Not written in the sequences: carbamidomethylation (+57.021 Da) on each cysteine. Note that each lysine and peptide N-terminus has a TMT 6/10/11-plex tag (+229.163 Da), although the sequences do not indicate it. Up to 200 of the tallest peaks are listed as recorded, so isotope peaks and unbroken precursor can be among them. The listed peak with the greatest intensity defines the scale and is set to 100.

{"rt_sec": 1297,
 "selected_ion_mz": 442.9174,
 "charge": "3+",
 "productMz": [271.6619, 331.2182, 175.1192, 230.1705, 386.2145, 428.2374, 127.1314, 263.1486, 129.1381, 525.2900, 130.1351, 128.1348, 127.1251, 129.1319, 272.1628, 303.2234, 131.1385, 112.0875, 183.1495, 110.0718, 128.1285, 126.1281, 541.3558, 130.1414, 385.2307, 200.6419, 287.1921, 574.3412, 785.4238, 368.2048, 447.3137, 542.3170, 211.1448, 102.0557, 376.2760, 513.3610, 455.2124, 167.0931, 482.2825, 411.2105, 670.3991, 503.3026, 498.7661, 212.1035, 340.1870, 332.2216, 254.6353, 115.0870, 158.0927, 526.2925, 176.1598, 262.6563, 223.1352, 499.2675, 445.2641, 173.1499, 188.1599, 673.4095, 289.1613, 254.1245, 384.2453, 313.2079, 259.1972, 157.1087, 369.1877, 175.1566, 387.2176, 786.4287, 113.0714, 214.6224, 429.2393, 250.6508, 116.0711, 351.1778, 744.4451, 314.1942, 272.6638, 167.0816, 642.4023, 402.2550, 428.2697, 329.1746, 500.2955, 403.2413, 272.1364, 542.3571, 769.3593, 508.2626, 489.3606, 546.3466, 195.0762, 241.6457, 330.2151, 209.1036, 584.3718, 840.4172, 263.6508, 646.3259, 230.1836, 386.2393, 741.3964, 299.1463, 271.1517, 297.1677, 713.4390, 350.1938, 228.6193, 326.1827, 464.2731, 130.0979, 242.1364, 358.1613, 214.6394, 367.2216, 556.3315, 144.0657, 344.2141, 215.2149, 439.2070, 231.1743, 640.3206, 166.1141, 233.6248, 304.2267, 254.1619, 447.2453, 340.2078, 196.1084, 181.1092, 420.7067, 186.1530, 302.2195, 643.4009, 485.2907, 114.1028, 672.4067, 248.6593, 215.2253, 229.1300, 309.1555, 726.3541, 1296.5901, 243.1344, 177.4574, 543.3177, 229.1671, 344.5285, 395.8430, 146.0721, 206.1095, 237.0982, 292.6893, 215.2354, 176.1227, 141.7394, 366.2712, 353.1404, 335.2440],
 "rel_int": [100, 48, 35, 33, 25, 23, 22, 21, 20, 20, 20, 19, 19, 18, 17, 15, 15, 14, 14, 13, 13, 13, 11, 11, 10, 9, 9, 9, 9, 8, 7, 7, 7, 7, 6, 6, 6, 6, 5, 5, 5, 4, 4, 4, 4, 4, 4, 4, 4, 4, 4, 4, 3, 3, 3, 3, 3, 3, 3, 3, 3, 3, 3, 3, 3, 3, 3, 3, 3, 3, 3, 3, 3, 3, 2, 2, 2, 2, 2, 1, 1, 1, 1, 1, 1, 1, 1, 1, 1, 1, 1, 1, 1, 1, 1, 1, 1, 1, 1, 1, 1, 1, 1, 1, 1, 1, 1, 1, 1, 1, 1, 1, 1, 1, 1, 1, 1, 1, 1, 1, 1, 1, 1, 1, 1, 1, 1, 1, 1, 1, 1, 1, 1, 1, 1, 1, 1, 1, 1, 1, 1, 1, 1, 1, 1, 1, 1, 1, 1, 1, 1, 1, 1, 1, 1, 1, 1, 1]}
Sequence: TPLEDPNRR
Probability: 0.80
Competing matches: TPLEDPRNR (confidence 0.20)
Observed mass: 1325.730 Da
Annotated peaks, assuming the first: 102.0557 E immonium | 112.0875 R-NH3 immonium | 126.1281 reporter ion | 127.1251 reporter ion | 127.1314 reporter ion | 128.1285 reporter ion | 128.1348 reporter ion | 129.1319 reporter ion | 129.1381 reporter ion | 130.1351 reporter ion | 130.1414 reporter ion | 131.1385 reporter ion | 157.1087 y(1)-H2O | 158.0927 y(1)-NH3 | 166.1141 y(2)²⁺ | 175.1192 y(1) | 176.1227 y(1) iso1 | 183.1495 internal PL-CO | 211.1448 internal PL | 212.1035 internal PN | 214.6224 y(3)-NH3²⁺ | 223.1352 y(3)²⁺ | 230.1705 tag ion | 231.1743 tag ion iso1 | 243.1344 internal LE | 263.1486 y(4)-NH3²⁺ | 263.6508 y(4)-NH3²⁺ iso1 | 271.1517 internal NR | 271.6619 y(4)²⁺ | 272.1628 y(4)²⁺ iso1 | 272.6638 y(4)²⁺ iso2 | 303.2234 a(1) | 304.2267 a(1) iso1 | 313.2079 y(2)-H2O | 314.1942 y(2)-NH3 | 329.1746 y(5)²⁺ | 331.2182 b(1) | 332.2216 b(1) iso1 | 340.1870 internal PLE | 358.1613 internal LED | 368.2048 internal PNR | 428.2374 y(3)-NH3 | 428.2697 b(2) | 429.2393 y(3)-NH3 iso1 | 445.2641 y(3) | 455.2124 internal PLED | 498.7661 y(8)²⁺ | 499.2675 y(8)²⁺ iso1 | 513.3610 a(3) | 525.2900 y(4)-NH3 | 526.2925 y(4)-NH3 iso1 | 541.3558 b(3) | 542.3170 y(4) | 542.3571 b(3) iso1 | 543.3177 y(4) iso1 | 640.3206 y(5)-NH3 | 642.4023 a(4) | 643.4009 a(4) iso1 | 670.3991 b(4) | 769.3593 y(6)-NH3 | 785.4238 b(5) | 786.4287 b(5) iso1

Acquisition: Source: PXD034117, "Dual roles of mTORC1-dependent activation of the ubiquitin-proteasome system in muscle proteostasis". Biological source: Mus musculus. Sample details: material: skeletal muscle. The digesting enzyme was trypsin. Instrument for these spectra: Q Exactive HF.